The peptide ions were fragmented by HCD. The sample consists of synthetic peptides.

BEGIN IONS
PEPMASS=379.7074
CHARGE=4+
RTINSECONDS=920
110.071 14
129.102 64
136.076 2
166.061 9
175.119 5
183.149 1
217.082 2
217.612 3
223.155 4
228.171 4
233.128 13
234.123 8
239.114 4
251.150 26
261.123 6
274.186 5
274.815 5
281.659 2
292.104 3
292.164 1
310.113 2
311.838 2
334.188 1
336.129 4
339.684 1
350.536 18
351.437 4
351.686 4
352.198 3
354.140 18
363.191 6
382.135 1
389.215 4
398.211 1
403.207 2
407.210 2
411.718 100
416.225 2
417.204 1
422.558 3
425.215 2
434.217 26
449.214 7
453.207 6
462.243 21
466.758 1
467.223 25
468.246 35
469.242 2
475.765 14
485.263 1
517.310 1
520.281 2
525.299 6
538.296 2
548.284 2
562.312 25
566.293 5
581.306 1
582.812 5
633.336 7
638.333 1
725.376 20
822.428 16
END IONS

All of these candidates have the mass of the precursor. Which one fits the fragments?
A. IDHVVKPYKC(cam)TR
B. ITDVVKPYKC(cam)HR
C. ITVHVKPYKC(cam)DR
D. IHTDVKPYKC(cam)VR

D fits best. b and y ions matched: 3 for A, 2 for B, 2 for C and 22 for D.

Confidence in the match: 99%
Fragment annotation: 175.119 [y1]; 274.186 [y2]; 434.217 [y3]; 217.612 [y3++]; 562.312 [y4]; 281.659 [y4++]; 725.376 [y5]; 363.191 [y5++]; 822.428 [y6]; 411.718 [y6++]; 274.815 [y6+++]; 475.765 [y7++]; 525.299 [y8++]; 350.536 [y8+++]; 582.812 [y9++]; 633.336 [y10++]; 422.558 [y10+++]; 468.246 [y11+++]; 351.437 [y11++++]; 251.150 [b2]; 352.198 [b3]; 467.223 [b4]; 566.293 [b5]; 403.207 [y6-NH3++]; 334.188 [b3-H2O]; 449.214 [b4-H2O]; 548.284 [b5-H2O]; 469.242 [b8-NH3++]; 223.155 [a2]; 538.296 [a5]; 217.082 [int(TD)]; 228.171 [int(VK)]; 233.128 [int(PY-CO)]; 239.114 [int(HT)]; 261.123 [int(PY)]; 292.164 [int(YK)]; 336.129 [int(HTD-H2O)]; 354.140 [int(HTD)]; 389.215 [int(KPY)]; 453.207 [int(HTDV)]; 517.310 [int(KPYK)]; 110.071 [Imm-H]; 136.076 [Imm-Y]; 351.686 [y11++++ isotope]